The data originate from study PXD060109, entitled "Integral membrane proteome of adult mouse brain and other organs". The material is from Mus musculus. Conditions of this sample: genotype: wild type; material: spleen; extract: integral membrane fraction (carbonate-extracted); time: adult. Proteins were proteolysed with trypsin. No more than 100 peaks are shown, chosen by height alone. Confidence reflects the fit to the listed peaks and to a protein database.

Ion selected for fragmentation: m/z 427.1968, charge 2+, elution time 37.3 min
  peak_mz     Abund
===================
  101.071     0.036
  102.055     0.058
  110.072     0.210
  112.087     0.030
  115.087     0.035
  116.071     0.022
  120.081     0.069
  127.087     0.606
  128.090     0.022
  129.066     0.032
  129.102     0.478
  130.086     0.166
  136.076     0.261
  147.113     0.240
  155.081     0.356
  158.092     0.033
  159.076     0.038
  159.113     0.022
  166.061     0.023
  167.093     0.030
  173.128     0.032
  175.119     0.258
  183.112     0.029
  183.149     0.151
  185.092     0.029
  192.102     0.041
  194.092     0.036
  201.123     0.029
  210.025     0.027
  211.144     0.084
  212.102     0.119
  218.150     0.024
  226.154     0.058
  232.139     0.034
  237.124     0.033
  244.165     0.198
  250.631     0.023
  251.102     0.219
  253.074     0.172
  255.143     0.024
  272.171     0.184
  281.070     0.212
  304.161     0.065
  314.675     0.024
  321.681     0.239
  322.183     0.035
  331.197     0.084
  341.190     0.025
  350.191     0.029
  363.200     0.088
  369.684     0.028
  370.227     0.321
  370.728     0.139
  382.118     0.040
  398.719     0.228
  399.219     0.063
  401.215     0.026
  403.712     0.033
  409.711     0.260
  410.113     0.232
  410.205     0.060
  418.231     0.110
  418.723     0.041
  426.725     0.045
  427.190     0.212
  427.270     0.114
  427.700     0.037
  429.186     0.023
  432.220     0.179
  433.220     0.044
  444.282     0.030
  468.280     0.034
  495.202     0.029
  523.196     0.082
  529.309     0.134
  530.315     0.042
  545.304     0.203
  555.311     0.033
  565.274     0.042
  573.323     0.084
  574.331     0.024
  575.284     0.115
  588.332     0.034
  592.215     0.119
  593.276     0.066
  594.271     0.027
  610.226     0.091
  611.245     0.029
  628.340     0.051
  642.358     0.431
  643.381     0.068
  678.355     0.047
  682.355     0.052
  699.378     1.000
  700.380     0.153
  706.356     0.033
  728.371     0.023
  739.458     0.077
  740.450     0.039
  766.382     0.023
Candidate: C(pyrocam)HELSPK
Chance of being right: 75%
Close rivals: another sequence or form (25%)
Neutral mass: 852.379 Da
Ion assignments: imm(E) at 102.055, imm(H) at 110.072, y1-H2O at 129.102, y1-NH3 at 130.086, y1 at 147.113, y2-H2O at 226.154, y2 at 244.165, a2 at 253.074, b2 at 281.070, y3 at 331.197, a3 at 382.118, b3 at 410.113, y4 at 444.282, a4 at 495.202, b4 at 523.196, y5-H2O at 555.311, y5 at 573.323, y5 M+1 at 574.331, b5-H2O at 592.215, b5 at 610.226